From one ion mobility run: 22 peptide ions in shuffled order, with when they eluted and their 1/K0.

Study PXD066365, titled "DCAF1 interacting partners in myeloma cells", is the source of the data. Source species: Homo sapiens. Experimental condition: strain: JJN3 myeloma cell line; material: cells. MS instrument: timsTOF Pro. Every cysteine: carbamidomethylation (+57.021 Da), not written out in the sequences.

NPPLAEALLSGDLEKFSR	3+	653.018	99.5	0.954
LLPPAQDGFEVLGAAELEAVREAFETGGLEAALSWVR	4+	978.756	119.0	1.179
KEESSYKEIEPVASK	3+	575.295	37.9	0.838
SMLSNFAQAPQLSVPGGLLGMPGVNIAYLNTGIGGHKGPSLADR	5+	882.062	109.8	1.050
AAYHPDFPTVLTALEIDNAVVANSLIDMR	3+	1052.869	117.8	1.058
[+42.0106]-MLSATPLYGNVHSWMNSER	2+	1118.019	103.0	1.220
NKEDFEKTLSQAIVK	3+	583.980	66.9	0.865
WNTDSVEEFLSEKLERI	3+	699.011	106.8	0.924
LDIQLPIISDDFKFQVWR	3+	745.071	111.3	0.903
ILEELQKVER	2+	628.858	59.1	0.946
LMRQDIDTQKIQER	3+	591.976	42.6	0.844
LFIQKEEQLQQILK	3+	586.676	84.6	0.819
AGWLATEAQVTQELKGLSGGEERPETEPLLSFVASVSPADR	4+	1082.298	111.7	1.254
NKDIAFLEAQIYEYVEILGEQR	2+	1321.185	115.2	1.335
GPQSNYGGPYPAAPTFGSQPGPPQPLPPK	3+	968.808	85.2	0.986
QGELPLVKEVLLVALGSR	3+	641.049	113.3	0.892
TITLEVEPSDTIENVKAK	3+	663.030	74.3	0.922
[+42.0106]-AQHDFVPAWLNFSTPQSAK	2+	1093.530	103.7	1.208
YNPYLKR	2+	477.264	32.9	0.806
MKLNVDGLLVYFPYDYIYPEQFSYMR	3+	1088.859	114.7	1.048
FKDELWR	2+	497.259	52.4	0.824
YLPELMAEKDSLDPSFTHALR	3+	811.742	91.3	0.972